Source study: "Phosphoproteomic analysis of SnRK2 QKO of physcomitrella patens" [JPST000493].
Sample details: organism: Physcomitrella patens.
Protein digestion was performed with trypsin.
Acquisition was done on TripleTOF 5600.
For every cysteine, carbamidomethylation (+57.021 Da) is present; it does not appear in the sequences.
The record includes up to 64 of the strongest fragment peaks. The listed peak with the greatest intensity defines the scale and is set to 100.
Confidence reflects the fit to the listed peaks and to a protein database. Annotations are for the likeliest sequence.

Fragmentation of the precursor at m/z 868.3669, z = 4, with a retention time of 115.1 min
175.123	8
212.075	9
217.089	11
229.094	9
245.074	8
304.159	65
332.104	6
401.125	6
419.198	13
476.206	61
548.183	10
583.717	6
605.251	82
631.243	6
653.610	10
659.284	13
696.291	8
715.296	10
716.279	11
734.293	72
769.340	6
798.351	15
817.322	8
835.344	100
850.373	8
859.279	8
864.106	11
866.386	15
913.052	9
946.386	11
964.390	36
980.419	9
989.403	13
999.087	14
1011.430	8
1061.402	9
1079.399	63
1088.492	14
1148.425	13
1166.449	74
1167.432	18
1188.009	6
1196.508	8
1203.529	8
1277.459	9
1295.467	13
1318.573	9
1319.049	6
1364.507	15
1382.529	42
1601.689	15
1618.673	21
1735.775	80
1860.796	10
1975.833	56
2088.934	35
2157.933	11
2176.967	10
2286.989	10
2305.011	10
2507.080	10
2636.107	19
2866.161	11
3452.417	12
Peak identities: y2 = 304.159, y4 = 476.206, y5 = 605.251, y6 = 734.293, y7 = 835.344, y8 = 964.390, y9 = 1079.399, y10 = 1166.449, y10^2 = 583.717, y11 = 1295.467, y12 = 1382.529, b2 = 229.094, b7 = 850.373, b10 = 1203.529, b14 = 1618.673, b15^2 = 866.386, b16 = 1860.796, b17 = 1975.833, b17^3 = 659.284, b18 = 2088.934, b19^2 = 1088.492, b20 = 2305.011, b21^2 = 1196.508, b22 = 2507.080, b23 = 2636.107, b23^2 = 1318.573, b24^3 = 913.052, b25 = 2866.161, b26^3 = 999.087, y6-H2O = 716.279, y7-H2O = 817.322, y8-H2O = 946.386, y9-H2O = 1061.402, y10-H2O = 1148.425, y11-H2O = 1277.459, y12-H2O = 1364.507, b6-NH3 = 696.291, b14-NH3 = 1601.689, b19-H2O = 2157.933, b20-H2O = 2286.989, b21-NH3^2 = 1188.009, p-NH3^4 = 864.106
Top hit: NNEQNLHSEHEGTQIEDISESDETEEGDER
P(correct): 99%
Competing matches: n/a
Theoretical neutral mass: 3469.4262 Da | Neutral mass: 3469.438 Da